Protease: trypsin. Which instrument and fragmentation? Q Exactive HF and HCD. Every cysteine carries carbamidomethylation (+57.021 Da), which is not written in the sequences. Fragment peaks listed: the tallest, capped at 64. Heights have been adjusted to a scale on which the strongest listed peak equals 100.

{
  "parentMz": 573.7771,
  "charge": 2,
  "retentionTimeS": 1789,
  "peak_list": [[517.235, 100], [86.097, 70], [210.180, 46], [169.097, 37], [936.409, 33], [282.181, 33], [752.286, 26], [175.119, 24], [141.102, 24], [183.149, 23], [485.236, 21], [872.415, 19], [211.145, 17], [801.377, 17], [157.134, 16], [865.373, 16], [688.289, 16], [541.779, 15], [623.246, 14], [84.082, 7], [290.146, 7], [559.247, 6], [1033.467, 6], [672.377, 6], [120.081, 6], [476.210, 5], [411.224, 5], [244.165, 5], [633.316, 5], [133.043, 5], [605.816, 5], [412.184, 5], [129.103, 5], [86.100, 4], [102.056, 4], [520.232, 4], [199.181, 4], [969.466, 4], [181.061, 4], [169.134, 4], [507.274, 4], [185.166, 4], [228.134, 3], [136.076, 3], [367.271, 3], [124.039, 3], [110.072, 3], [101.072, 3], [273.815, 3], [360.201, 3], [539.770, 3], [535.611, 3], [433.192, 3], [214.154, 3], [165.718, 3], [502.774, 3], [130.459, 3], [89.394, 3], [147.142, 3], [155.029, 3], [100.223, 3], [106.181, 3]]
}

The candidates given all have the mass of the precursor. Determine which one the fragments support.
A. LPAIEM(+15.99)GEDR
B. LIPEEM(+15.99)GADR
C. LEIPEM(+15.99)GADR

A, sequence LPAIEM(+15.99)GEDR. Totals of matched b and y ions: 12 for A, 4 for B and 4 for C.

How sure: firm
Fragment assignments:
| m/z | ion |
|---|---|
| 517.235 | y9++ |
| 86.097 | imm(L/I) |
| 169.097 | int(PA) |
| 936.409 | y8+ |
| 282.181 | b3+ |
| 752.286 | y6+ |
| 175.119 | y1+ |
| 141.102 | int(PA-CO) |
| 183.149 | a2+ |
| 485.236 | y9-CH4SO++ |
| 872.415 | y8-CH4SO+ |
| 211.145 | b2+ |
| 801.377 | y7-CH4SO+ |
| 865.373 | y7+ |
| 688.289 | y6-CH4SO+ |
| 541.779 | parent-CH4SO++ |
| 623.246 | y5+ |
| 290.146 | y2+ |
| 559.247 | y5-CH4SO+ |
| 1033.467 | y9+ |
| 476.210 | y4+ |
| 411.224 | int(PAIE) |
| 102.056 | imm(E) |
| 969.466 | y9-CH4SO+ |
| 433.192 | y7++ |